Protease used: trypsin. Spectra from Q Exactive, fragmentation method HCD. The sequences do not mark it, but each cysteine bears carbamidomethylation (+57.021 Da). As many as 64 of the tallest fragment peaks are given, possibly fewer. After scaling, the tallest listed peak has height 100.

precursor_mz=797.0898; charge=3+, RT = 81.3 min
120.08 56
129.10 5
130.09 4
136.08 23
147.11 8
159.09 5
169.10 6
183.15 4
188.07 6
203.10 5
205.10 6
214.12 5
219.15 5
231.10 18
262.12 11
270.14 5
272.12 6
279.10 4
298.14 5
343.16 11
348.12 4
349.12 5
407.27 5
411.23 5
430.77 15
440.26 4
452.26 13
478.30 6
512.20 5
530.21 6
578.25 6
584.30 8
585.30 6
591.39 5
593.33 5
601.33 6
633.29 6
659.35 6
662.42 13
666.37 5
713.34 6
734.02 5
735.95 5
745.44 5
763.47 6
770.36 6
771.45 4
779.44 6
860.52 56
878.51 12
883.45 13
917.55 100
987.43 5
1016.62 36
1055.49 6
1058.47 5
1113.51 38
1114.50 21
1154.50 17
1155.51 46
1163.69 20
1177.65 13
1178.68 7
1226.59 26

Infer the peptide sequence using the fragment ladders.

The precursor ion at m/z 797.0898 carries charge 3+, so its neutral mass is 2388.248 Da.

y ions in order from the C-terminus, measured from water plus a proton (19.018):
y1 147.11: +128.09 = K
y3 407.27: +260.16 = possibly F + L/I (order not shown)
y4 478.30: +71.03 = A
y5 591.39: +113.09 = L/I
y6 662.42: +71.03 = A
y7 763.47: +101.05 = T
y8 860.52: +97.05 = P
y9 917.55: +57.03 = G
y10 1016.62: +99.07 = V
y11 1163.69: +147.07 = F
What is left from the last y ion to MH+: 1225.56 = residues left unassigned

b-ion ladder, read starting at the N-terminus, from a single proton (1.007):
b(n) 214.12: +213.11 = possibly G + R, or N + V (order not shown)
b(n) 343.16: +129.04 = E
b(n) 584.30: +241.14 = possibly L/I + Q (order not shown)
b(n) 713.34: +129.04 = E
b(n) 770.36: +57.02 = G
b(n) 883.45: +113.09 = L/I
b(n) 1113.51: +230.06 = maybe D + D
b(n) 1226.59: +113.08 = L/I

Partial sequence: [213.11 Da]E[241.14 Da]EGL[230.06 Da]LFVGPTALA[260.16 Da]K. Each L may be isoleucine.

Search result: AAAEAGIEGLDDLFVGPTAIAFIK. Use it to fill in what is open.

Gap 213.11 -> AAA (213.111)
Gap 241.14 -> AGI (241.143)
Gap 230.06 -> DD (230.054)
Gap 260.16 -> FI (260.152)
The peptide's calculated mass is 2388.258 Da.

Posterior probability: 0.99
Assignments: F immonium = 120.08; y1-H2O = 129.10; y1-NH3 = 130.09; y1 = 147.11; b3 = 214.12; PTA internal = 270.14; AAE internal = 272.12; b4 = 343.16; y3 = 407.27; y8++ = 430.77; y4 = 478.30; b7 = 584.30; y5 = 591.39; PTAIAF internal = 601.33; y6 = 662.42; b8 = 713.34; y7 = 763.47; b9 = 770.36; y8 = 860.52; b10 = 883.45; y9 = 917.55; y10 = 1016.62; b12 = 1113.51; y11 = 1163.69; b13 = 1226.59